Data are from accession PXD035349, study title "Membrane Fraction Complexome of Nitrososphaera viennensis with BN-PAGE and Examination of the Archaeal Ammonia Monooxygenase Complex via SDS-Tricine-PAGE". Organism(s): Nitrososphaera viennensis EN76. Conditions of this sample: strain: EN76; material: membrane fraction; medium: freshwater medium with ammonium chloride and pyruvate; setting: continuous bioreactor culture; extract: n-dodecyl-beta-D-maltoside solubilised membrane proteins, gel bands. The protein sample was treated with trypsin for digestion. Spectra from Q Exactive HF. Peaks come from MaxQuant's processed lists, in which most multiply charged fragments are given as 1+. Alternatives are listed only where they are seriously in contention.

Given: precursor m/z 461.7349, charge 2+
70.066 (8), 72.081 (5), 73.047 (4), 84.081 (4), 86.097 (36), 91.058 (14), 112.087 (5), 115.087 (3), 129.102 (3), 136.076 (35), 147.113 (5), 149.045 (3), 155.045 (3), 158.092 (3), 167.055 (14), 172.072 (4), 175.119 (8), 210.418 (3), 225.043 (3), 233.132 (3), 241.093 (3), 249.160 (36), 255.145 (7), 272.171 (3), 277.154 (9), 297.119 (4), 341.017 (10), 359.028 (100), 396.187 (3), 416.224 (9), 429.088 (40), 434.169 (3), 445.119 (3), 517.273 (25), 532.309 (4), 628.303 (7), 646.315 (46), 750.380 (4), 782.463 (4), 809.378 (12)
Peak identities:
m/z 175.119: y1 +R
m/z 272.171: y2 +P
m/z 416.224: y4 +GS
m/z 517.273: y5 +T
m/z 646.315: y6 +E
m/z 809.378: y7 +Y
m/z 277.154: b2 +LY
m/z 158.092: y1-NH3
m/z 255.145: y2-NH3
m/z 628.303: y6-H2O
m/z 396.187: y7-H2O^2
m/z 249.160: a2
m/z 70.066: imm P
m/z 86.097: imm L/I
m/z 112.087: imm R-NH3
m/z 136.076: imm Y
Hits: {"LYETGSPR": "very high, 99%"}
PTMs: none | Calculated monoisotopic mass: 921.4556 Da | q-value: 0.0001 | Residues whose order the peaks leave open: G5-S6